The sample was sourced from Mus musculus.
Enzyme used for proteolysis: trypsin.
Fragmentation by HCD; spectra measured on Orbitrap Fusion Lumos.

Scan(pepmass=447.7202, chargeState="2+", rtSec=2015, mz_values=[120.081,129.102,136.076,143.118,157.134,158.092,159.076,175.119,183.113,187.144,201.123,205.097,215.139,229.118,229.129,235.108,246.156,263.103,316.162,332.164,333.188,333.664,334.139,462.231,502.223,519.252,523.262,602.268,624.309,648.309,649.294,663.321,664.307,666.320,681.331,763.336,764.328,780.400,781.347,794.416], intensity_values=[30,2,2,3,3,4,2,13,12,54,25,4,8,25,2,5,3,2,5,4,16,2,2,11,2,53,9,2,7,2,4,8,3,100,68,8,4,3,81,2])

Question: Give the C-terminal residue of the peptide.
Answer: R, that is, arginine.

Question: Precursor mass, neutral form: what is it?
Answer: The m/z less the proton mass (1.00728), all multiplied by 2, is 893.426 Da.

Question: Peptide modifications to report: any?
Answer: None.

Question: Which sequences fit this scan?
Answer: IDFGESAR
Probability correct: 99%

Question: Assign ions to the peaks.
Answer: 120.081 imm F, 158.092 y(1)-17, 159.076 int SA, 175.119 y(1), 201.123 a(2), 205.097 int FG, 229.118 b(2), 229.129 y(2)-17, 235.108 int DF-28, 246.156 y(2), 263.103 int DF, 316.162 y(3)-17, 333.188 y(3), 333.664 y(6)^2+, 334.139 int FGE, 462.231 y(4), 502.223 y(5)-17, 519.252 y(5), 648.309 y(6)-18, 666.320 y(6), 763.336 y(7)-18, 764.328 y(7)-17, 781.347 y(7)
Probably mixed in: TLGTGSFGR, charge 2, m/z 448.24; its peaks: 215.139 b(2), 523.262 y(5), 624.309 y(6), 681.331 y(7), 794.416 y(8)